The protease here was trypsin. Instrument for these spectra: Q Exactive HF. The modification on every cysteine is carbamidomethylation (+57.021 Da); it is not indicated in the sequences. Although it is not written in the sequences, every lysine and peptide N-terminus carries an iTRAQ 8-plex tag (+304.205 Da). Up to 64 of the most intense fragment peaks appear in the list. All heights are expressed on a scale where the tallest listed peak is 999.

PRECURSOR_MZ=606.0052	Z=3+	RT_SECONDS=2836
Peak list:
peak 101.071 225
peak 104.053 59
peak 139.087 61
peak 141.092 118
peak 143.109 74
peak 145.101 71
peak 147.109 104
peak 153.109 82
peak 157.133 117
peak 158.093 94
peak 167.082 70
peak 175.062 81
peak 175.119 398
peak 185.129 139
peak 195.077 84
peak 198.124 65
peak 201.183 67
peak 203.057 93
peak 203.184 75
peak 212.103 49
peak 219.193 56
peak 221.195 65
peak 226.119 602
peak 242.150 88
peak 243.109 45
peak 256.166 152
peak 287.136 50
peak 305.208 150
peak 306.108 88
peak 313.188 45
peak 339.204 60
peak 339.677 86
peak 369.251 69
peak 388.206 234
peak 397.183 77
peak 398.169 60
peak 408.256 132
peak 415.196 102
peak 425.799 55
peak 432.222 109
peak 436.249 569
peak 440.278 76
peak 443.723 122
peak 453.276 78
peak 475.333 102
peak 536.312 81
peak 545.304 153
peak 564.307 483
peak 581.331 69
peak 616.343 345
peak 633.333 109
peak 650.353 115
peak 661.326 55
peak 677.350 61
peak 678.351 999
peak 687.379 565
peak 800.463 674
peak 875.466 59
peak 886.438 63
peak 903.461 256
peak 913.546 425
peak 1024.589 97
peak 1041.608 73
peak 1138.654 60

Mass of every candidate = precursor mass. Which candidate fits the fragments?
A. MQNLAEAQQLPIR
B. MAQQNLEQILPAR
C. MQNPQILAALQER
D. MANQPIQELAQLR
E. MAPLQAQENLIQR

C
The number of matched b and y ions is 5 for A, 2 for B, 13 for C, 2 for D and 2 for E.

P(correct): 99%
Ion assignments: 101.071 is imm. Q; 104.053 is imm. M; 157.133 is int(LA-28); 158.093 is y1-17; 175.119 is y1; 185.129 is int(LA); 198.124 is int(PQ-28); 212.103 is int(NP); 226.119 is int(PQ); 242.150 is int(QI); 243.109 is int(QN); 256.166 is int(LAA); 287.136 is y2-17; 313.188 is int(ALQ); 339.204 is int(PQI); 369.251 is int(ILAA); 408.256 is a1; 415.196 is y3-17; 432.222 is y3; 436.249 is b1; 536.312 is a2; 545.304 is y4; 564.307 is b2; 616.343 is y5; 650.353 is a3; 661.326 is b3-17; 678.351 is b3; 687.379 is y6; 800.463 is y7; 875.466 is a5; 886.438 is b5-17; 903.461 is b5; 913.546 is y8; 1024.589 is y9-17; 1041.608 is y9; 1138.654 is y10